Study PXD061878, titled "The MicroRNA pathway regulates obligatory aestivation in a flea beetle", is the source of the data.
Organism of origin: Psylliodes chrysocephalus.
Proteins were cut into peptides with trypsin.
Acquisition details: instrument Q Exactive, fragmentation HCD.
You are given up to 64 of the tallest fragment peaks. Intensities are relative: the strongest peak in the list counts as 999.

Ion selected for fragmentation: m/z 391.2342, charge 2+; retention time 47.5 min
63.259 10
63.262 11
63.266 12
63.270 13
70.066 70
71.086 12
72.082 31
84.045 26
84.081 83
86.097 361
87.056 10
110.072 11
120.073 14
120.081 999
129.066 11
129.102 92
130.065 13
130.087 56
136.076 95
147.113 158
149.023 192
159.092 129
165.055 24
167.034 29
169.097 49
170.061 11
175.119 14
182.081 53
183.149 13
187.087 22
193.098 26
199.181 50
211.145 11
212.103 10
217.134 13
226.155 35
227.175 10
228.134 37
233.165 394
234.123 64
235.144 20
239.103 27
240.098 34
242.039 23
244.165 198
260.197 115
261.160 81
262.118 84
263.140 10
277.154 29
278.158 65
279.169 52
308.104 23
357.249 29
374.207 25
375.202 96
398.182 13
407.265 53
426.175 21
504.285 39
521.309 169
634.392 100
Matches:
1. FLLFGGK (favoured, 75%)
Measured neutral mass: 780.454 Da
Peak assignments:
120.081: F immonium
233.165: a2
86.097: L/I immonium
521.309: b4
147.113: y1
634.392: y6
375.202: int LFGG
129.102: y1-H2O
262.118: int FGG
84.081: K-NH3 immonium
261.160: b2
130.087: y1-NH3
199.181: int LL-CO
504.285: y5-NH3
227.175: int LL